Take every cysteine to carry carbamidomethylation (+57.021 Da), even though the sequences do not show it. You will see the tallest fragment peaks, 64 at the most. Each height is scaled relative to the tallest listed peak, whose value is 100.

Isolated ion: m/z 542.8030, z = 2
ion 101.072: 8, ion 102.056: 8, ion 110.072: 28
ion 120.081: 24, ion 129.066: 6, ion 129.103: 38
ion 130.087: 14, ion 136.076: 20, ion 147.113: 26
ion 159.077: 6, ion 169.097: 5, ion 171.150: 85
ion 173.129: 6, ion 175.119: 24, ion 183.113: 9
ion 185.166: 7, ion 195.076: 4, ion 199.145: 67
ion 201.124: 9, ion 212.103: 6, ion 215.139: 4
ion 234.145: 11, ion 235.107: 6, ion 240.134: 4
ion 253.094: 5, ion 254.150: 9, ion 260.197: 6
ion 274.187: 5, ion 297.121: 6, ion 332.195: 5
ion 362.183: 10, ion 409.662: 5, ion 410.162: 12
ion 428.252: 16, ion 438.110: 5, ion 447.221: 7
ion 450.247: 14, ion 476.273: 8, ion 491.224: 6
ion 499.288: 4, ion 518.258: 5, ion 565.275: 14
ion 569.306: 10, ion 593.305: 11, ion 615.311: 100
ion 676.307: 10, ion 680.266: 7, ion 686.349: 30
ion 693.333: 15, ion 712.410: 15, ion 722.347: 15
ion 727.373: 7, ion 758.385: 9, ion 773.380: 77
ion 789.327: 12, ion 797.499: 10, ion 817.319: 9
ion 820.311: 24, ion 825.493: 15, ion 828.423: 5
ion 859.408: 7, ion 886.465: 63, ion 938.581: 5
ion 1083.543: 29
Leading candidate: VVISAPAS(fo)GGAK
Confidence in the match: very likely
Other possibilities: none
Modifications: formylation on S8; Theoretical neutral mass: 1083.5924 Da; Mass error: -0.9 ppm; Intensity explained: 52%; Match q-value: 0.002; Neutral mass: 1083.591 Da; Order taken from the database: G9-A11
Peak labels:
ion	m/z
internal-GA-CO	101.072
internal-GA	129.066
y(1)-H2O	129.103
y(1)-NH3	130.087
y(1)	147.113
internal-SA	159.077
internal-AP	169.097
a(2)	171.150
b(2)	199.145
y(2)-NH3	201.124
internal-APA	240.134
y(4)	332.195
y(5)	447.221
y(6)	518.258
y(7)	615.311
y(8)	686.349
y(9)	773.380
y(10)	886.465

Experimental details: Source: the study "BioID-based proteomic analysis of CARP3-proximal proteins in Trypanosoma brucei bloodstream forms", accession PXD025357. Species sampled: Trypanosoma brucei. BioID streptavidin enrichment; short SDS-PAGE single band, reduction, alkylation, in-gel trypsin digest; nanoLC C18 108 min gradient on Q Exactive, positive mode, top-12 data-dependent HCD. Recorded for this sample: material: cells; time: bloodstream form. The protease used was trypsin. Note that the instrument was Q Exactive. These are deconvoluted peaks, so an ion of higher charge, the precursor included, can appear at its 1+ m/z.